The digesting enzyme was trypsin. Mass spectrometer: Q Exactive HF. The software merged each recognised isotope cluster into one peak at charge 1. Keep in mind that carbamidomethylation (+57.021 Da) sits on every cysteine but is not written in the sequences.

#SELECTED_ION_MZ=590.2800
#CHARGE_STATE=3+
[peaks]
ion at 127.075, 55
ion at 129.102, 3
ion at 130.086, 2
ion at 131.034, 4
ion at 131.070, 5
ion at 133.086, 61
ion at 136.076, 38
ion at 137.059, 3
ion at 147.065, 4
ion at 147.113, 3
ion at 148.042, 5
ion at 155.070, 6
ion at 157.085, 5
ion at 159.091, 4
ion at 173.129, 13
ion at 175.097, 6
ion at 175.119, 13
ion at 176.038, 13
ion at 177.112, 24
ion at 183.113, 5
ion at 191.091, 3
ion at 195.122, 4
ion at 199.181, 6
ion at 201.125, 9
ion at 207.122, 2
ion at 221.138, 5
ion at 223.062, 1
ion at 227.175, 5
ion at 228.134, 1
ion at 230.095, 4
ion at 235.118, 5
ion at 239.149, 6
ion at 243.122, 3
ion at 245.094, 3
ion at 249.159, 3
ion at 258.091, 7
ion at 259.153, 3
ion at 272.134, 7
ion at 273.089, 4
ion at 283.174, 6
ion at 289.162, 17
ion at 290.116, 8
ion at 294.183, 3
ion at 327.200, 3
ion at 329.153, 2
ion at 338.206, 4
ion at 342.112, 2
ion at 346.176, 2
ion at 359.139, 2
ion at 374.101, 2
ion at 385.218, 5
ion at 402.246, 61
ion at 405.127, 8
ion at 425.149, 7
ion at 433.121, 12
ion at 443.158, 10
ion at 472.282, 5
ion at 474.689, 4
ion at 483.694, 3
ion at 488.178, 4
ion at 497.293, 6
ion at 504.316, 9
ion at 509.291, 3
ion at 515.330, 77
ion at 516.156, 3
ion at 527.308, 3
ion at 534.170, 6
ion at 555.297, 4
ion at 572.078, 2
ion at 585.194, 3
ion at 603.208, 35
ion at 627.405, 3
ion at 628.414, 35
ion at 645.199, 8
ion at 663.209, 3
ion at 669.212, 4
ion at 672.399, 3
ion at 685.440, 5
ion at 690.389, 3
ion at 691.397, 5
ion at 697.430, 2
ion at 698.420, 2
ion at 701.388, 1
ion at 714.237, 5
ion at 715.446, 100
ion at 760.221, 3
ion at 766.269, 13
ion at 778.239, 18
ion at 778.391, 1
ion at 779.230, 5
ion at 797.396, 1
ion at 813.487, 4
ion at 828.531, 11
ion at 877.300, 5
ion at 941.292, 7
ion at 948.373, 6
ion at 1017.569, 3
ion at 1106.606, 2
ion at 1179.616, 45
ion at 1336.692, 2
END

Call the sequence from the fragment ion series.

Neutral mass 1767.818 Da (precursor m/z 590.2800, 3+).

y fragments, read from the C-terminus, starting with one water and one proton (19.018):
y1 175.119: +156.101 = R
y2 289.162: +114.043 = N
y3 402.246: +113.084 = L/I
y4 515.330: +113.084 = L/I
y5 628.414: +113.084 = L/I
y6 715.446: +87.032 = S
y7 828.531: +113.085 = L/I
What is left from the last y ion to MH+: 940.29 = a stretch that the mass alone does not identify

Take a proton (1.007) as the start and read the b series from the N-terminus:
b1 176.038: +175.031 = M(+15.99) with the terminal +27.99
b2 273.089: +97.051 = P
b3 433.121: +160.032 = C(+57.02)
b4 534.170: +101.049 = T
b5 663.209: +129.039 = E
b6 778.239: +115.030 = D
b7 941.292: +163.053 = Y

[Formyl]-M[Oxidation]PCTEDYLSLILNR, calculated mass 1767.817 Da, is the peptide that was matched. Telling L from I takes more than these masses.

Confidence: strong
Fragment matches: 136.076 imm Y, 148.042 a(1)+, 173.129 internal-LS-CO, 175.119 y(1)+, 176.038 b(1)+, 183.113 internal-LS-H2O, 199.181 internal-LI-CO, 201.125 internal-LS, 227.175 internal-LI, 228.134 internal-LN, 230.095 internal-PC-CO, 245.094 a(2)+, 258.091 internal-PC, 272.134 y(2)-NH3+, 273.089 b(2)+, 289.162 y(2)+, 359.139 internal-PCT, 385.218 y(3)-NH3+, 402.246 y(3)+, 405.127 a(3)+, 433.121 b(3)+, 488.178 internal-PCTE, 515.330 y(4)+, 516.156 b(4)-H2O+, 534.170 b(4)+, 603.208 internal-PCTED, 628.414 y(5)+, 645.199 b(5)-H2O+, 663.209 b(5)+, 697.430 y(6)-H2O+, 698.420 y(6)-NH3+, 714.237 b(6)-CH4SO+, 715.446 y(6)+, 760.221 b(6)-H2O+, 766.269 internal-PCTEDY, 778.239 b(6)+, 797.396 y(13)++, 828.531 y(7)+, 877.300 b(7)-CH4SO+, 941.292 b(7)+